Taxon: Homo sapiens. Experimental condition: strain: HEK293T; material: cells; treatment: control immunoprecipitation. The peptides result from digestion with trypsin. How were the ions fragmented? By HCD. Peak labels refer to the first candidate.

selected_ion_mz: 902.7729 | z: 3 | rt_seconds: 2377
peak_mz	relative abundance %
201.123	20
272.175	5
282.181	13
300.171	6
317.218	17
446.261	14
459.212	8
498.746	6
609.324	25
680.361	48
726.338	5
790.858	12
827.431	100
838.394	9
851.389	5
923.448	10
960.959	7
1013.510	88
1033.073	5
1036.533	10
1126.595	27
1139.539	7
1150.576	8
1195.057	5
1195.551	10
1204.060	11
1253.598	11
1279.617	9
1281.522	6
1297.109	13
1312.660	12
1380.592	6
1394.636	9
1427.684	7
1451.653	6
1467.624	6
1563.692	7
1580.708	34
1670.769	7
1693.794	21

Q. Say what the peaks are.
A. {"317.218": "y3", "446.261": "y4", "609.324": "y5", "680.361": "y6", "827.431": "y7", "1013.510": "y8", "1126.595": "y9", "1312.660": "y11", "1427.684": "y12", "1670.769": "y14", "960.959": "y16²⁺", "1139.539": "y19²⁺", "1204.060": "y20²⁺", "1253.598": "y21²⁺", "1297.109": "y22²⁺", "201.123": "b2", "923.448": "b8", "1036.533": "b9", "1150.576": "b10", "1279.617": "b11", "1394.636": "b12", "1451.653": "b13", "726.338": "b13²⁺", "1580.708": "b14", "790.858": "b14²⁺", "1693.794": "b15", "1195.551": "b20²⁺", "498.746": "y8-NH3²⁺", "1195.057": "y20-H2O²⁺", "282.181": "b3-H2O", "1563.692": "b14-NH3", "838.394": "b15-H2O²⁺", "272.175": "internal LW-CO", "300.171": "internal LW"}

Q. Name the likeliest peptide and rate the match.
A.
1) LSVEDLEHLNEDGELWFAYEGLK | confident, 99%

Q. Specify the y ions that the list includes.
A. y3, y4, y5, y6, y7, y8, y9, y11, y12, y14, y16, y19, y20, y21 and y22.

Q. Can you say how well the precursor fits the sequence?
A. Theoretical m/z = 902.7693, thus error = +4.0 ppm.

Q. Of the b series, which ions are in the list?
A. b2, b8, b9, b10, b11, b12, b13, b14, b15 and b20.